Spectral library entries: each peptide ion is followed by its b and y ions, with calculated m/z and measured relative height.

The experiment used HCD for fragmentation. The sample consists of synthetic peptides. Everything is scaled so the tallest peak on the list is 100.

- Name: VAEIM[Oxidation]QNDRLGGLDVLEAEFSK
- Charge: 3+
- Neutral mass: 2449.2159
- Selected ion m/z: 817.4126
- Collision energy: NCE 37
147.113,33 = y1
171.113,100 = b2
234.145,61 = y2
300.155,57 = b3
381.213,57 = y3
510.256,21 = y4
581.293,37 = y5
710.336,24 = y6
764.875,5 = b14++
823.420,23 = y7
922.488,11 = y8
945.981,11 = y17++
1264.642,11 = y12
END

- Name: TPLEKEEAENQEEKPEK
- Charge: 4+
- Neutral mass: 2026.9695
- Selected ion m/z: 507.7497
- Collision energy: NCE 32
147.113,34 = y1
187.108,2 = y3++
199.108,30 = b2
251.155,4 = y4++
276.155,8 = y2
285.168,3 = b5++
312.192,6 = b3
315.676,8 = y5++
349.690,5 = b6++
373.208,100 = y3
380.198,3 = y6++
401.195,3 = y10+++
414.211,1 = b7++
441.234,9 = b4
444.227,5 = y7++
449.729,10 = b8++
487.223,1 = y12+++
501.249,17 = y8++
501.303,20 = y4
514.251,6 = b9++
529.921,17 = y13+++
565.770,15 = y9++
569.329,3 = b5
571.272,11 = b10++
572.936,20 = y14+++
584.948,2 = b15+++
601.288,31 = y10++
610.630,80 = y15+++
627.962,1 = b16+++
630.346,41 = y5
635.302,6 = b11++
642.981,64 = y16+++
665.810,17 = y11++
699.823,3 = b12++
730.331,23 = y12++
759.388,34 = y6
794.378,24 = y13++
827.415,3 = b7
858.900,15 = y14++
887.447,6 = y7
898.452,4 = b8
915.442,6 = y15++
1001.490,8 = y8
1027.494,3 = b9
1130.532,1 = y9
1141.537,2 = b10
1201.570,2 = y10
END

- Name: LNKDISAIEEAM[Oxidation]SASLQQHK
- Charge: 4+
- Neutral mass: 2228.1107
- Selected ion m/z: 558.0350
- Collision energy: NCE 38
147.113,100 = y1
228.134,14 = b2
284.172,34 = y2
412.230,12 = y3
449.741,11 = y8++
471.256,12 = b4
523.258,31 = y9++
540.289,35 = y4
557.293,8 = b10++
558.777,16 = y10++
623.298,9 = y11++
653.373,34 = y5
687.820,10 = y12++
740.405,61 = y6
742.409,45 = b7
811.442,39 = y7
898.474,57 = y8
END

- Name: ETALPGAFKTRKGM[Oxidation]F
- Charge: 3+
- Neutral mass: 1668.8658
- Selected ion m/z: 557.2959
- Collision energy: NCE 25
166.086,1 = y1
231.098,3 = b2
302.135,4 = b3
313.122,1 = y2
370.143,1 = y3
415.219,1 = b4
442.245,1 = y7++
498.238,1 = y4
515.779,1 = y8++
551.297,38 = y9++
579.808,4 = y10++
628.334,100 = y11++
654.339,1 = y5
684.876,5 = y12++
720.395,12 = y13++
752.901,1 = b14++
755.387,1 = y6
770.919,1 = y14++
883.482,1 = y7
1030.550,1 = y8
1158.609,1 = y10
1255.662,1 = y11
END

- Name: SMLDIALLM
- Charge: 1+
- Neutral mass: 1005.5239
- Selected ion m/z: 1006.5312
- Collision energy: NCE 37
219.080,100 = b2
263.142,12 = y2
332.164,32 = b3
447.191,73 = b4
560.275,14 = b5
631.312,10 = b6
END

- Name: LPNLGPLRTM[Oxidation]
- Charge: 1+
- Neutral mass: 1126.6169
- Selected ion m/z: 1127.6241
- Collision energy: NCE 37
166.053,7 = y1
211.144,38 = b2
325.187,100 = b3
438.271,29 = b4
495.293,40 = b5
592.345,13 = b6
705.429,22 = b7
861.531,51 = b8
962.578,21 = b9
END

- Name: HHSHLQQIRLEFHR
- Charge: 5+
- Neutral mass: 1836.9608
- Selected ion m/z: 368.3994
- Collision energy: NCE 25
138.066,6 = b2++
156.593,29 = y2++
175.119,92 = y1
230.127,39 = y3++
250.112,35 = b4++
275.125,52 = b2
306.654,7 = b5++
312.178,78 = y2
362.157,26 = b3
370.683,11 = b6++
379.872,21 = b9+++
429.241,8 = y6++
447.258,10 = y10+++
459.246,33 = y3
460.581,92 = b11+++
485.783,38 = y7++
499.216,28 = b4
549.812,86 = y8++
588.289,10 = y4
613.841,100 = y9++
670.383,11 = y10++
END

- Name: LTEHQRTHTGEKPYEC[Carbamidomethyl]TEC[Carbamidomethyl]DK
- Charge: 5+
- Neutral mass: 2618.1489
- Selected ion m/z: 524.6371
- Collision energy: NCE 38
147.113,45 = y1
215.139,12 = b2
262.140,52 = y2
406.649,3 = y6++
422.170,100 = y3
473.576,8 = b12+++
481.241,4 = b4
502.257,11 = b8++
551.213,49 = y4
552.781,3 = b9++
560.281,6 = b14+++
581.292,6 = b10++
601.229,22 = y9++
603.296,8 = b15+++
645.813,26 = b11++
652.261,54 = y5
656.639,4 = b16+++
665.276,8 = y10++
709.860,11 = b12++
713.646,8 = y17+++
733.336,6 = b18+++
759.332,15 = y18+++
808.832,6 = y13++
812.291,40 = y6
941.334,26 = y7
1003.507,3 = b8
1104.397,13 = y8
1201.450,30 = y9
END